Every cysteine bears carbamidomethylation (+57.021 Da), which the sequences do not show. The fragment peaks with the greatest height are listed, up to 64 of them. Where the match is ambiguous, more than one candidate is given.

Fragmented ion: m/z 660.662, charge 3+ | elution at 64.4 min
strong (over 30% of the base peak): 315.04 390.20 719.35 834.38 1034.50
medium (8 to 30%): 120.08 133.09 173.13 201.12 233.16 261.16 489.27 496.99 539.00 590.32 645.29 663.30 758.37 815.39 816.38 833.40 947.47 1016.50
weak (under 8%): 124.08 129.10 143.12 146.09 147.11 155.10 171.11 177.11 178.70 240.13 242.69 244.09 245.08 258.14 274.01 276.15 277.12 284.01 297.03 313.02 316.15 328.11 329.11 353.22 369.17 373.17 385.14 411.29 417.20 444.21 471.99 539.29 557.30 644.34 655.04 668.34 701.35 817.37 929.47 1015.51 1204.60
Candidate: LFEDGTLGISLDETVNEK [99%]
Mods: none | Molecular formula: C86H138N20O33 | Intensity explained: 73% | Bonds covered: 13 of 17 | Protein match: Glycine dehydrogenase (decarboxylating), mitochondrial (GLDC, P23378) | Location: 462-479 | Species: Homo sapiens | Precursor neutral mass: 1978.964 Da | Order taken from the database: L1-F2, D4-T6, V15-N16
Identified fragments:
  147.11 y1
  276.15 y2
  489.27 y4
  590.32 y5
  719.35 y6
  834.38 y7
  947.47 y8
  1034.50 y9
  1204.60 y11
  261.16 b2
  390.20 b3
  663.30 b6
  833.40 b8
  129.10 y1-H2O
  258.14 y2-H2O
  373.17 y3-NH3
  701.35 y6-H2O
  1016.50 y9-H2O
  645.29 b6-H2O
  758.37 b7-H2O
  815.39 b8-H2O
  1015.51 b10-H2O
  233.16 a2
  143.12 internal LG-CO
  171.11 internal LG
  173.13 internal IS-CO
  201.12 internal IS
  244.09 internal NE
  245.08 internal ED
  277.12 internal FE
  316.15 internal SLD
  444.21 internal ETVN
  120.08 F immonium

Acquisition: The sample comes from Homo sapiens. Proteolytic enzyme: trypsin. Fragmentation = HCD.